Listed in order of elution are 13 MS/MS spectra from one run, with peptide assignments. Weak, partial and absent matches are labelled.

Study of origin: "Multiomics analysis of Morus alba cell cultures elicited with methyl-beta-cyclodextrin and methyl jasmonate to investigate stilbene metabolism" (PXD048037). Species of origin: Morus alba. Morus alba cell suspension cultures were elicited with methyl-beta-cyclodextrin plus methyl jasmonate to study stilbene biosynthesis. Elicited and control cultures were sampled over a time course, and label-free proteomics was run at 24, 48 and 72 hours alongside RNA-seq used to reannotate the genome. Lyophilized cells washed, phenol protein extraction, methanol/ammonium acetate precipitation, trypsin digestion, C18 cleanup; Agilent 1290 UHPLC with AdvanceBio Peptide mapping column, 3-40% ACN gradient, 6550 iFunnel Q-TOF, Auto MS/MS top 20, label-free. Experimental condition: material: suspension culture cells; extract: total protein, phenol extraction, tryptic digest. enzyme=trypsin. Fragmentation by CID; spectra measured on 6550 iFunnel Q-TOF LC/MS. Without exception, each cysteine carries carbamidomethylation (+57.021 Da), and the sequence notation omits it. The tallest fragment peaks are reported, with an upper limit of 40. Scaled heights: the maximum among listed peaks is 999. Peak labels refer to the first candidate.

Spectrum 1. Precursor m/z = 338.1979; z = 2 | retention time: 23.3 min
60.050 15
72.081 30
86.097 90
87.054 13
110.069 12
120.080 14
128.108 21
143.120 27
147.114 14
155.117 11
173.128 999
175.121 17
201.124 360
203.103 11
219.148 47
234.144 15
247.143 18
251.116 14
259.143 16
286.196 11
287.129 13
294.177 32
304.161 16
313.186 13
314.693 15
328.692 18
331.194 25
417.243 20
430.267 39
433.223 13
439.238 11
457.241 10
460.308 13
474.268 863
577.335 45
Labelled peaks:
immonium V: 72.081
immonium L/I: 86.097
immonium N: 87.054
y(1): 147.114
a(2): 173.128
b(2): 201.124
prec-18(2+): 328.692
y(4): 417.243
y(5)-17: 457.241
y(5): 474.268
Candidate sequences:
- LSGGVNK selected as M+1 (low, 50%)
- other (low, 50%)
Observed mass: 674.381 Da (M+1 peak)

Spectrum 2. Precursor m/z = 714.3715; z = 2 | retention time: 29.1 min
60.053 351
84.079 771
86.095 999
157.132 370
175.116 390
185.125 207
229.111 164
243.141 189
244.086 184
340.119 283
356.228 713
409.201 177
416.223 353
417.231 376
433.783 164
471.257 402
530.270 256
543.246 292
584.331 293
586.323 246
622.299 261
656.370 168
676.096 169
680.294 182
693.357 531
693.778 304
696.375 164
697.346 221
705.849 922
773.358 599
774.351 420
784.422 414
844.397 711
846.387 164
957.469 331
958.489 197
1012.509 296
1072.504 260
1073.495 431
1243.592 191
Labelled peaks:
immonium L/I: 86.095
a(2): 157.132
y(1): 175.116
b(2): 185.125
b(3): 356.228
y(4): 416.223
b(4): 471.257
y(5): 530.270
b(5): 584.331
y(11)(2+): 622.299
prec-17(2+): 705.849
y(7): 773.358
b(7): 784.422
y(8): 844.397
y(9): 957.469
b(9): 1012.509
y(10): 1072.504
y(11): 1243.592
Candidate sequences:
- IAK(+43.01)DLAENNPGSR (fairly high, 90%)
Error: +8.4 ppm
Matched intensity: 56%
Observed mass: 1426.728 Da

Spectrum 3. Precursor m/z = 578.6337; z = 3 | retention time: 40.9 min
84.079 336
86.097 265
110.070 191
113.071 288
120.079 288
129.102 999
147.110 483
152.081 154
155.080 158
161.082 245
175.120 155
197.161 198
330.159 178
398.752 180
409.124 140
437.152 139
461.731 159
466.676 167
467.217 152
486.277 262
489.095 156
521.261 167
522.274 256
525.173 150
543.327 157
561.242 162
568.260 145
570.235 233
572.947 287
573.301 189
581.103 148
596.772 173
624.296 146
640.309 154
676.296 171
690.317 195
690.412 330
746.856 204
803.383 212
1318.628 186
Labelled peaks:
immonium L/I: 86.097
y(1): 175.120
y(5): 543.327
y(14)(2+): 690.317
y(15)(2+): 746.856
Candidate sequences:
- KIIGATNPAESAPGTIR with a calcium ion in place of two protons (+37.947 Da) (unlocalised) (low, 40%)
- other (low, 60%)
Observed mass: 1732.879 Da

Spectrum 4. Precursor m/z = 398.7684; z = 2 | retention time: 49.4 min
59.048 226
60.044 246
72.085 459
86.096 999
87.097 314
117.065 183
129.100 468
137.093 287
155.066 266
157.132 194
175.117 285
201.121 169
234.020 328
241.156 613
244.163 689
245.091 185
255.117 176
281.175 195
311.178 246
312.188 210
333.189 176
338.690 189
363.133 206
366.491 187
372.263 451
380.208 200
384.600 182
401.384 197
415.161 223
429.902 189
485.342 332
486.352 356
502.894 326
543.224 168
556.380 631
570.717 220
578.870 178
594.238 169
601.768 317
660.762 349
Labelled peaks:
immonium L/I: 86.096
b(2): 241.156
y(2): 244.163
b(3): 312.188
y(3): 372.263
y(4): 485.342
y(5): 556.380
Candidate sequences:
- (+27.99)-VIALKPK (medium, 65%)
- (+27.99)-VLALKPK (very low, 20%)
Observed mass: 795.522 Da

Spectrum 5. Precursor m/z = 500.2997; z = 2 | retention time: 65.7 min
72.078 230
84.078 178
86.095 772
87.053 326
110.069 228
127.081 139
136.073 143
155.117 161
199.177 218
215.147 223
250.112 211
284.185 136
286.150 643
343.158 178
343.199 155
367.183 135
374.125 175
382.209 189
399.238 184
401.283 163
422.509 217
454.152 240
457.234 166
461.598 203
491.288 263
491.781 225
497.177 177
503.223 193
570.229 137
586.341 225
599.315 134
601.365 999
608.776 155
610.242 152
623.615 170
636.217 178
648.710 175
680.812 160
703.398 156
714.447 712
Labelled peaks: nothing assigned
Candidate sequences: none found
Observed mass: 998.585 Da

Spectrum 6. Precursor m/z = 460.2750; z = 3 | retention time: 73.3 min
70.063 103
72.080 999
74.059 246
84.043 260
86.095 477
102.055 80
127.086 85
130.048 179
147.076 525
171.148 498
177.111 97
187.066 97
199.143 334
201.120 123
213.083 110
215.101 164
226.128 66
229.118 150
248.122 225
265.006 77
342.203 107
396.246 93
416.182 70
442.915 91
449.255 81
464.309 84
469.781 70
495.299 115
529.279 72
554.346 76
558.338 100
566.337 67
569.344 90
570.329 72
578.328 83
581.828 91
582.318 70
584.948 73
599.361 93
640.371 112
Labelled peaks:
immonium V: 72.080
immonium T: 74.059
immonium Q-17: 84.043
immonium L/I: 86.095
y(1)-17: 130.048
y(1): 147.076
a(2): 171.148
b(2): 199.143
int(VD): 215.101
int(DL): 229.118
y(2): 248.122
int(DLI): 342.203
b(10)(2+): 566.337
y(10)-18(2+): 581.828
y(10)-17(2+): 582.318
y(11)(2+): 640.371
Candidate sequences:
- VVDLIVHIAK(+43.01)TQ (very low, 35%)
- other (medium, 65%)
Observed mass: 1377.803 Da

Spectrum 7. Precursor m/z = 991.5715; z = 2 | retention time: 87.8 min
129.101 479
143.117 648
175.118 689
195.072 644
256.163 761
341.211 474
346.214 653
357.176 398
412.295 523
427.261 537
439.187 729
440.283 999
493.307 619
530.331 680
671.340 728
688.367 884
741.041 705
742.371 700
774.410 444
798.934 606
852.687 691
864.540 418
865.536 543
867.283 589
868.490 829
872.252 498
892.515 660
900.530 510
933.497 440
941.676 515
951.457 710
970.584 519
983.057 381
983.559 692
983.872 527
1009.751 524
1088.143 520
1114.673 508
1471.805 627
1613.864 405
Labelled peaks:
y(1): 175.118
b(3): 256.163
y(2): 346.214
b(5): 440.283
b(6)-18: 493.307
y(5)-17: 671.340
y(5): 688.367
y(15)-17(2+): 798.934
b(10): 868.490
y(17)(2+): 892.515
y(7): 900.530
prec-17(2+): 983.057
prec-17(2+)+i: 983.559
y(9): 1114.673
y(13): 1471.805
y(15): 1613.864
Candidate sequences:
- VVGLAAGSNVTLLVDQVK(+43.01)R (fairly high, 90%)
Error: -1.8 ppm
Matched intensity: 44%
Observed mass: 1981.128 Da

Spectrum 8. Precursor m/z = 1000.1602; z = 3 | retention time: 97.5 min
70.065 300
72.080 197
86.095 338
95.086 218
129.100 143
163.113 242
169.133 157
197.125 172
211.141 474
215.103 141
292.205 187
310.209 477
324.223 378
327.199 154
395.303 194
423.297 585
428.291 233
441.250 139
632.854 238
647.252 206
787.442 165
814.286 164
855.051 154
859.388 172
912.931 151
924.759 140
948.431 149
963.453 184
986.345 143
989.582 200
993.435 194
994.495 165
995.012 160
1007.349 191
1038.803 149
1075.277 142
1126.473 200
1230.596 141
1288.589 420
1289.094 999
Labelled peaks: nothing assigned
Candidate sequences: unassigned
Observed mass: 2997.459 Da

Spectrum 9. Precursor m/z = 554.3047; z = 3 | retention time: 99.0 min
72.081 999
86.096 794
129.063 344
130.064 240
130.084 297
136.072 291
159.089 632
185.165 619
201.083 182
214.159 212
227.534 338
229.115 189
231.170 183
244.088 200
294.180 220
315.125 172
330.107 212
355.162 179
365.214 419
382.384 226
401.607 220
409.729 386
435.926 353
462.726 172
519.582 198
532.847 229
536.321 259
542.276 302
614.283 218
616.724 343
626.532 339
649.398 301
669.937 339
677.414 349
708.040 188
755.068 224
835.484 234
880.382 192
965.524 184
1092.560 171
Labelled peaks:
immonium V: 72.081
immonium L/I: 86.096
y(1)-17: 130.084
immonium W: 159.089
a(2): 185.165
y(2): 294.180
y(3): 365.214
y(6)-17(2+): 409.729
y(4): 536.321
y(5): 649.398
y(6): 835.484
y(9): 1092.560
Candidate sequences:
- VIDGAIGAEWLK(+43.01)AFK (low, 40%)
- other (low, 60%)
Observed mass: 1659.892 Da

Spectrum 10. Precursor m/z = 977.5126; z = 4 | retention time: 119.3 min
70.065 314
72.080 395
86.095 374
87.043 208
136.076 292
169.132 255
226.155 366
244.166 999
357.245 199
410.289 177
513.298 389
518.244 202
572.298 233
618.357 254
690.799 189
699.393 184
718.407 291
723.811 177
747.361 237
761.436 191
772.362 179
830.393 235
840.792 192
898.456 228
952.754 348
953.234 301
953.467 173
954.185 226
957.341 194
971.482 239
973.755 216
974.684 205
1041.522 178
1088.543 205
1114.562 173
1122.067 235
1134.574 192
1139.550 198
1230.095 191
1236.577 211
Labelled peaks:
immonium P: 70.065
immonium V: 72.080
immonium L/I: 86.095
immonium Y: 136.076
a(2): 169.132
y(2)-18: 226.155
y(2): 244.166
y(3): 357.245
b(9)(2+): 513.298
int(HHDK): 518.244
b(11)(2+): 618.357
b(13)(2+): 718.407
Candidate sequences:
- VPVLVHHDKPLAESQVILEYIDETWENYPILPK, carrying a sodium ion in place of a proton (+21.982 Da) at an undetermined site (low, 40%)
- other (low, 60%)
Observed mass: 3906.021 Da

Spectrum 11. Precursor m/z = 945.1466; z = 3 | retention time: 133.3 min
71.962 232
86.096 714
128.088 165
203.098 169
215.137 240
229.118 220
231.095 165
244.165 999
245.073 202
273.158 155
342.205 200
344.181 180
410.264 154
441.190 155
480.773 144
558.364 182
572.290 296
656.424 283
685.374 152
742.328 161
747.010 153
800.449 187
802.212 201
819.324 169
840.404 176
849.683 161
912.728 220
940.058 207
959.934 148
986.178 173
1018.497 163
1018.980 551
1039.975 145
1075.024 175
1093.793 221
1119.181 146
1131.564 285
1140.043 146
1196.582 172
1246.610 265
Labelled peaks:
immonium L/I: 86.096
int(IT): 215.137
b(2): 229.118
int(TE): 231.095
y(2): 244.165
b(3): 342.205
int(ITE): 344.181
b(5): 572.290
y(6): 656.424
b(6): 685.374
y(18)(2+): 1018.497
y(19)(2+): 1075.024
y(20)(2+): 1131.564
y(22)(2+): 1246.610
Candidate sequences:
- LDITELLEDLDAEEDENVVVTLVPK with a sodium ion in place of a proton (+21.982 Da); the site is not settled (low, 40%)
- other (low, 60%)
Observed mass: 2832.418 Da

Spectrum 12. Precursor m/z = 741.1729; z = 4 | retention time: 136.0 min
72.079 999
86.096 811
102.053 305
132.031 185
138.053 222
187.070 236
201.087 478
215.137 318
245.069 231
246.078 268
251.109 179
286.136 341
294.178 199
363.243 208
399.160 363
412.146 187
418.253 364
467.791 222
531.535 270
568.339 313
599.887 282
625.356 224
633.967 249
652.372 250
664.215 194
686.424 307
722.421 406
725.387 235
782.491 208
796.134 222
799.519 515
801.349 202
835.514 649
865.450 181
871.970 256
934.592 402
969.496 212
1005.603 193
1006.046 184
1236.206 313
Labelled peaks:
immonium V: 72.079
immonium L/I: 86.096
immonium E: 102.053
int(AE): 201.087
int(TL): 215.137
b(7)(2+): 418.253
b(8)(2+): 467.791
b(11)(2+): 625.356
y(5): 686.424
b(6): 722.421
y(6)-17: 782.491
y(6): 799.519
b(7): 835.514
b(8): 934.592
b(9): 1005.603
y(18)-17(2+): 1006.046
Candidate sequences:
- NQRPLLIVAEDVESEALATLIINK(+43.01)LR (low, 40%)
- other (low, 60%)
Observed mass: 2960.662 Da

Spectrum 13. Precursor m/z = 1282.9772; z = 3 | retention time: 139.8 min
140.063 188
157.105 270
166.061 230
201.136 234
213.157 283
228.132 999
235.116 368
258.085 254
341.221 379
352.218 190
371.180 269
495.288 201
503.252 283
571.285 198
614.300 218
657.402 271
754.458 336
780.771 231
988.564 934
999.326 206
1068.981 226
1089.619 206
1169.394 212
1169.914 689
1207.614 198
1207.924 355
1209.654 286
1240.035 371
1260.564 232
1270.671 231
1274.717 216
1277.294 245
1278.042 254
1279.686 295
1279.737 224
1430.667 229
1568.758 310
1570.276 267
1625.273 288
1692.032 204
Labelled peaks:
b(2): 228.132
b(3): 341.221
y(7): 657.402
y(8): 754.458
y(10): 988.564
prec-17(3+): 1277.294
y(28)(2+): 1568.758
Candidate sequences:
- NILPCLEEAFTPFGISDWNSLFWVPHPGGAAILR with a sodium ion in place of a proton (+21.982 Da); the site is not settled (low, 40%)
- other (low, 60%)
Observed mass: 3845.910 Da